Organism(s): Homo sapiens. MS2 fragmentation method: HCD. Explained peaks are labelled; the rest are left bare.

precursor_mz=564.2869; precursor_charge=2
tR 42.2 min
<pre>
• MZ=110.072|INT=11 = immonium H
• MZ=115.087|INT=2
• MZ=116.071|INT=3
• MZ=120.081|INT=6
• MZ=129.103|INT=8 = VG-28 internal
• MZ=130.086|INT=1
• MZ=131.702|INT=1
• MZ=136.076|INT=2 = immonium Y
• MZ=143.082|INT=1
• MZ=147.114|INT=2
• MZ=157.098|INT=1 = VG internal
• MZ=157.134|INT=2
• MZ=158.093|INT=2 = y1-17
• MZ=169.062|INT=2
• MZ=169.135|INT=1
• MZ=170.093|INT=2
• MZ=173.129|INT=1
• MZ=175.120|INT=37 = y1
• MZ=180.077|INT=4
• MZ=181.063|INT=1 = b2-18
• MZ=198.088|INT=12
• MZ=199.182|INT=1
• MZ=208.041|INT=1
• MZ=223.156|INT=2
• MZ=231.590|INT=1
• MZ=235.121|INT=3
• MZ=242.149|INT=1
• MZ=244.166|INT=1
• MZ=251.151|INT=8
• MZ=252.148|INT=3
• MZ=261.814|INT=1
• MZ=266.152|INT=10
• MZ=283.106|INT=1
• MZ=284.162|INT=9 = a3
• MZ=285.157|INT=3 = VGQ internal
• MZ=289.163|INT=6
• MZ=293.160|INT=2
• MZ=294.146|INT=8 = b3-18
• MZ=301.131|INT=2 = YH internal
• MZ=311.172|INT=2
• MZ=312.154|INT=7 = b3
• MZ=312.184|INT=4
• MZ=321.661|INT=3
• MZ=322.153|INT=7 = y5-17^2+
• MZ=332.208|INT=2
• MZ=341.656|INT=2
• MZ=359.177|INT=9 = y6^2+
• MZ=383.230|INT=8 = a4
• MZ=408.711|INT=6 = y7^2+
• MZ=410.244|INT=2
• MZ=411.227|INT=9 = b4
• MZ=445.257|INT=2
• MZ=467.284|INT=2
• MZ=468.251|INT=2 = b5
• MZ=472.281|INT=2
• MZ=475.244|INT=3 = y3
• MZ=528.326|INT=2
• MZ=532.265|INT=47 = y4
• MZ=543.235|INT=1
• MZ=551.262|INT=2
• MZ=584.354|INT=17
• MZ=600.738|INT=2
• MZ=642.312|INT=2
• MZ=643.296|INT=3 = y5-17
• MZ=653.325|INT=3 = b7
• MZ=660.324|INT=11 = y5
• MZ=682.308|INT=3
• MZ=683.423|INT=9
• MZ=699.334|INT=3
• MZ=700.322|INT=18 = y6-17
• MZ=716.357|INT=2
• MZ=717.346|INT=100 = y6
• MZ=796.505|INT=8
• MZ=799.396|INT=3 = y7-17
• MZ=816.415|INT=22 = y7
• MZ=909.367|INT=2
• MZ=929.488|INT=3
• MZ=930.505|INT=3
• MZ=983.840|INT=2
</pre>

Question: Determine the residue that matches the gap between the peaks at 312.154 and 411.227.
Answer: That is a gap of 99.073, so it matches valine (V) (residue mass 99.068).

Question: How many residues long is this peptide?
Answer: 10 residues long.

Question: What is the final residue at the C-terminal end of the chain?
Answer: Arginine, R.

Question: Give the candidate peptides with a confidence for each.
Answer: [Gln->pyro-Glu]-QSIVGQGYHR
Confidence: confident

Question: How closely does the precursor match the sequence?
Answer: A theoretical m/z of 564.2833 puts the error at +6.5 ppm.